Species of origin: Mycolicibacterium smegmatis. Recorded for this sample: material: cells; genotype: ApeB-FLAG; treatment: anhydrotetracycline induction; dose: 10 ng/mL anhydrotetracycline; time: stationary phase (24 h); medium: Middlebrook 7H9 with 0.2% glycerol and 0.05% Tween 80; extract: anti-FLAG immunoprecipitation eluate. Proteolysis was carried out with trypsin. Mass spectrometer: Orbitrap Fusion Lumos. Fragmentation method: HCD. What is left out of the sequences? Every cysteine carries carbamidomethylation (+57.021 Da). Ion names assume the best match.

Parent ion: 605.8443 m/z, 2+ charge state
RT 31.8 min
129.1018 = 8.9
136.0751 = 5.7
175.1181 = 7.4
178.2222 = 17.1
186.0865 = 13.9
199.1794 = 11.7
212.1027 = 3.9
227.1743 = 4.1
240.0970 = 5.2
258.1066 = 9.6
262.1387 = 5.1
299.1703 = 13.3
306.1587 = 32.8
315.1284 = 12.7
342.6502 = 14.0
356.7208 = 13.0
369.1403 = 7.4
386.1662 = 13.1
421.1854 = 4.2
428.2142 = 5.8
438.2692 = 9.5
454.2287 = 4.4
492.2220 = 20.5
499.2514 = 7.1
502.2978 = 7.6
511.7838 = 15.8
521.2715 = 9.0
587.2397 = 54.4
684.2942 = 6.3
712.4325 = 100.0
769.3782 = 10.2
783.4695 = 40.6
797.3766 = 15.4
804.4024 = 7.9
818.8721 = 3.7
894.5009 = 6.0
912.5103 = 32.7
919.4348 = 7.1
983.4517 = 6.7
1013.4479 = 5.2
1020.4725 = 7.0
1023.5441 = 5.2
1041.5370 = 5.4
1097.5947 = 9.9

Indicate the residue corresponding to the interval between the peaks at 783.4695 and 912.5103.
Spacing 129.0408 -> glutamate (E), residue mass 129.0426.

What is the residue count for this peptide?
The peptide has 11 residues.

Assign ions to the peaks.
m/z 175.12: y1 +R
m/z 502.30: y4 +EVV
m/z 712.43: y6 +PI
m/z 356.72: y6 2+
m/z 783.47: y7 +A
m/z 912.51: y8 +E
m/z 1097.59: y10 +GQ
m/z 299.17: b3 +IGQ
m/z 428.21: b4 +E
m/z 499.25: b5 +A
m/z 894.50: y8-H2O
m/z 1023.54: y9-NH3
m/z 511.78: y9-H2O 2+
m/z 186.09: GQ internal
m/z 240.10: QE-H2O internal
m/z 258.11: QE internal
m/z 315.13: GQE internal
m/z 386.17: GQEA internal

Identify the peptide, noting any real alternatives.
IGQEAPIEVVR, probability 0.99
Probable co-eluting peptide: REDGEPITDAQIADMR, charge 3, m/z 606.29; its peaks: y2 306.16, y3 421.19, y4 492.22, b5 587.24, b6 684.29, b7 797.38, y7 804.40, b9 1013.45, y9 1020.47